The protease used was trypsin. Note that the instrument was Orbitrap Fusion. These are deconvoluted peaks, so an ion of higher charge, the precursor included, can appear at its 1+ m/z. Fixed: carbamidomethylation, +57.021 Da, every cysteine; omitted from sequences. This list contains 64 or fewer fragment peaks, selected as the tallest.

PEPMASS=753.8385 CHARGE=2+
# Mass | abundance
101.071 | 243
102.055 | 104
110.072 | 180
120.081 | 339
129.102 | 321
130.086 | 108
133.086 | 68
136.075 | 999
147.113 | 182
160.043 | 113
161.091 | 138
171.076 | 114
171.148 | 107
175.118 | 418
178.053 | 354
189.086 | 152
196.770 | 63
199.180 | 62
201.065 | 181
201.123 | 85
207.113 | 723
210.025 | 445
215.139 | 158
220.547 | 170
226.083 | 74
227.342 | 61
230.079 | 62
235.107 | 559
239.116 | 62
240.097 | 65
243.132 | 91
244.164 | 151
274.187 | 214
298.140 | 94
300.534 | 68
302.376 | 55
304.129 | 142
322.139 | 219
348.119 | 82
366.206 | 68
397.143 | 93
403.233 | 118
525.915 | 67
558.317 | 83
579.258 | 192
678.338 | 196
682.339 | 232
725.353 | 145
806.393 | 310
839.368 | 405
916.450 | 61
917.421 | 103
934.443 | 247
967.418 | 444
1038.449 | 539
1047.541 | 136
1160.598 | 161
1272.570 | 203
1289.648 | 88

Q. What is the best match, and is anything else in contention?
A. YASFAQCEFEVR
Probability correct: 0.99
Other candidates: none found

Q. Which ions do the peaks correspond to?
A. imm(Y) 136.075, a2 207.113, b2 235.107, y8 1038.449, y7 967.418, y1 175.118, y6 839.368, imm(F) 120.081, imm(Q) 101.071, b3 322.139, y2 274.187, y10 1272.570, b3-H2O 304.129, y3 403.233, imm(E) 102.055

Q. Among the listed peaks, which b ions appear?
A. b2 and b3.

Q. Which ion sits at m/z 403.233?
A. m/z 403.233 is labelled y3, which refers to the last 3 residues (EVR), charge 1+.